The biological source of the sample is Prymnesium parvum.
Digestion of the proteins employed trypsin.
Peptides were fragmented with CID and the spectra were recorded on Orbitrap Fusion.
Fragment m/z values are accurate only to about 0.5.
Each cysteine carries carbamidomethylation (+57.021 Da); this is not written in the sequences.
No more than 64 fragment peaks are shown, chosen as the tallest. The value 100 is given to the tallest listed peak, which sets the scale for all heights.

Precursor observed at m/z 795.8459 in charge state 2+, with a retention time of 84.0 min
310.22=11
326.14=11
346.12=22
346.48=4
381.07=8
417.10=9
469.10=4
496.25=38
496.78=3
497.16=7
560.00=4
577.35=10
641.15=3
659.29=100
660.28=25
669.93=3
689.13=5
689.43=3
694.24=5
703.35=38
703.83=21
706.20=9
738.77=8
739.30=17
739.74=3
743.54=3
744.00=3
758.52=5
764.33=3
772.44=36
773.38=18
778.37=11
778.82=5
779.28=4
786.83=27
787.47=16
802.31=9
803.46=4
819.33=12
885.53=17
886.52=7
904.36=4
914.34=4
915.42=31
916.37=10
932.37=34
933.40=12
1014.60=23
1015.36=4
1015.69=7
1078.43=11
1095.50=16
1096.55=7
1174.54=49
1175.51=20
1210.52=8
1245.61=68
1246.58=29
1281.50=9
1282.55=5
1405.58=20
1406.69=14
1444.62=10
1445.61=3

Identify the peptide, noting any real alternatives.
* NACACELIYDAYK, probability 99%

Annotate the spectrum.
659.29: y5, 1245.61: y10, 1174.54: y9, 703.35: y11^2, 496.25: y4, 772.44: y6, 932.37: b8, 915.42: b8-NH3, 1246.58: y10 iso1, 786.83: p-H2O^2, 660.28: y5 iso1, 1014.60: y8, 346.12: b3, 1405.58: y11, 1175.51: y9 iso1, 773.38: y6 iso1, 885.53: y7, 739.30: y12^2, 1095.50: b9, 1406.69: y11 iso1, 819.33: b7, 933.40: b8 iso1, 310.22: y2, 1078.43: b9-NH3, 1444.62: b12, 916.37: b8-NH3 iso1, 577.35: b5, 1281.50: b11, 417.10: b4, 802.31: b7-NH3, 706.20: b6, 1210.52: b10, 886.52: y7 iso1, 1096.55: b9 iso1, 1282.55: b11 iso1, 689.13: b6-NH3, 914.34: b8-H2O, 904.36: a8, 803.46: b7-NH3 iso1, 1445.61: b12 iso1

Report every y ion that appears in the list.
y2, y4, y5, y6, y7, y8, y9, y10, y11 and y12.

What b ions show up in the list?
b3, b4, b5, b6, b7, b8, b9, b10, b11 and b12.

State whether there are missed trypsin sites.
Zero missed sites.